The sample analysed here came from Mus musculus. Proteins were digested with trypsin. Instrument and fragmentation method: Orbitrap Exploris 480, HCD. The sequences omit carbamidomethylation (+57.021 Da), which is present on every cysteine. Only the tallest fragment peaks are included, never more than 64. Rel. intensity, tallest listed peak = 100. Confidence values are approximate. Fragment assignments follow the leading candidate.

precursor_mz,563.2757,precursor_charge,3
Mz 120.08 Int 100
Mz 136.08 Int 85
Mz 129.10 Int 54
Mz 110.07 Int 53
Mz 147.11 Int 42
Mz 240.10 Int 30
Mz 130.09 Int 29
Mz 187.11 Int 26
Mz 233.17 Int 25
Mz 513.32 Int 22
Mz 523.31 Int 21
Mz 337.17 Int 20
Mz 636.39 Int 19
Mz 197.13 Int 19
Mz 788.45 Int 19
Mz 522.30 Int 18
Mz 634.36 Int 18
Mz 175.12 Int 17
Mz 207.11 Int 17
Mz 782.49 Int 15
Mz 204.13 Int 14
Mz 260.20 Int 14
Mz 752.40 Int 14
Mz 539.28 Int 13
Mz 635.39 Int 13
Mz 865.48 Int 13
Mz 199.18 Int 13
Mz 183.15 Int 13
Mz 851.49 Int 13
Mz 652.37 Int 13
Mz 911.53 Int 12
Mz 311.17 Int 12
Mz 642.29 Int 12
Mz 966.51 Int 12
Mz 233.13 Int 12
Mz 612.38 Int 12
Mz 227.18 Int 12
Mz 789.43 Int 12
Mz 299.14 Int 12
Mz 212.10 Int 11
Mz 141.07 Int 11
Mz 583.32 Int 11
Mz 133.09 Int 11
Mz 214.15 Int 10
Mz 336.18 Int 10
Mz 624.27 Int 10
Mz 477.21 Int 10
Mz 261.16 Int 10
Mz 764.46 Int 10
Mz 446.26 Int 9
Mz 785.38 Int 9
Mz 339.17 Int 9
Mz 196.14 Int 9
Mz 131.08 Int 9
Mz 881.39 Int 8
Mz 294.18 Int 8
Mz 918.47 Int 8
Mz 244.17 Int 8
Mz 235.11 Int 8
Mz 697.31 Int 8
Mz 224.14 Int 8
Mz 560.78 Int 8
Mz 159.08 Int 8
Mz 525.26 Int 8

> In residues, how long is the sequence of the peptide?
14 residues in total.

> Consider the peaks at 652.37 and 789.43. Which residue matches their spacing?
Measured gap 137.06 versus residue mass 137.06: a match to histidine (H).

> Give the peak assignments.
110.07 imm H
120.08 imm F
129.10 y1-H2O
130.09 y1-NH3
136.08 imm Y
147.11 y1
214.15 a2
224.14 b2-H2O
294.18 y2
525.26 y9++
539.28 y5
560.78 y10++
634.36 y6-H2O
652.37 y6
789.43 y7
881.39 b7-H2O
918.47 y8

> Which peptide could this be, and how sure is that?
QLYYAMEHLGTSFK
Certainty: 0.99

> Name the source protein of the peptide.
Prolyl 3-hydroxylase 3 (P3h3, Q8CG70), residues 385 to 398.

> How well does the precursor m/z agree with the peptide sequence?
Calculated m/z: 563.2765; error: -1.4 ppm.

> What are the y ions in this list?
y1, y2, y5, y6, y7, y8, y9 and y10.

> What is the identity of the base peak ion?
The peak at m/z 120.08 is assigned to imm F, which represents the immonium ion of phenylalanine.